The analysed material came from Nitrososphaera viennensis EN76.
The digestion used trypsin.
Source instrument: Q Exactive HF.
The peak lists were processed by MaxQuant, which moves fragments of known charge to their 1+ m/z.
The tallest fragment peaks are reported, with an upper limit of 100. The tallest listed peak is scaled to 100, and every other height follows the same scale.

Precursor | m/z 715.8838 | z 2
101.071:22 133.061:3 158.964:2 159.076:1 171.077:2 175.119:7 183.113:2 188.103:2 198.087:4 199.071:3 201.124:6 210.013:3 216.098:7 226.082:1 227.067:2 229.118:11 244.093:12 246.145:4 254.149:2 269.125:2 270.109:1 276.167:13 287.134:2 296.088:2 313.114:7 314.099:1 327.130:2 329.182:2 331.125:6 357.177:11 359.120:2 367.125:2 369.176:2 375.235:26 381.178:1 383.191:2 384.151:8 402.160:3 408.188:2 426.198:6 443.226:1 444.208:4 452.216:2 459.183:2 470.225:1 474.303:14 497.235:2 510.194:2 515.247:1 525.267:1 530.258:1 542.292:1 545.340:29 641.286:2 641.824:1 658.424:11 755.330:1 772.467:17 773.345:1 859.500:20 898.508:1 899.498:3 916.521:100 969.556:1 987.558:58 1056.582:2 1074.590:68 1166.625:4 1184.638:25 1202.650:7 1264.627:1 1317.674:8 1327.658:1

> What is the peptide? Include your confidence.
{"IDQSAGSNIAVVTR": "99%"}

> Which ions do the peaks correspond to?
175.119 [y1] | 276.167 [y2] | 375.235 [y3] | 474.303 [y4] | 545.340 [y5] | 658.424 [y6] | 772.467 [y7] | 859.500 [y8] | 916.521 [y9] | 987.558 [y10] | 1074.590 [y11] | 1202.650 [y12] | 1317.674 [y13] | 229.118 [b2] | 357.177 [b3] | 444.208 [b4] | 515.247 [b5] | 773.345 [b8] | 898.508 [y9-H2O] | 899.498 [y9-NH3] | 969.556 [y10-H2O] | 1056.582 [y11-H2O] | 1184.638 [y12-H2O] | 426.198 [b4-H2O] | 497.235 [b5-H2O] | 641.286 [b7-H2O] | 755.330 [b8-H2O] | 201.124 [a2] | 329.182 [a3] | 159.076 [internal-SA] | 188.103 [internal-QS-CO] | 198.087 [internal-QS-H2O] | 216.098 [internal-QS] | 244.093 [internal-DQ] | 269.125 [internal-QSA-H2O] | 287.134 [internal-QSA] | 313.114 [internal-DQS-H2O] | 331.125 [internal-DQS] | 402.160 [internal-DQSA] | 101.071 [immonium Q]

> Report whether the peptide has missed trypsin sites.
Missed sites: 0.

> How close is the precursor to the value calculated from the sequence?
Theory gives m/z 715.8835; the error is then +0.4 ppm.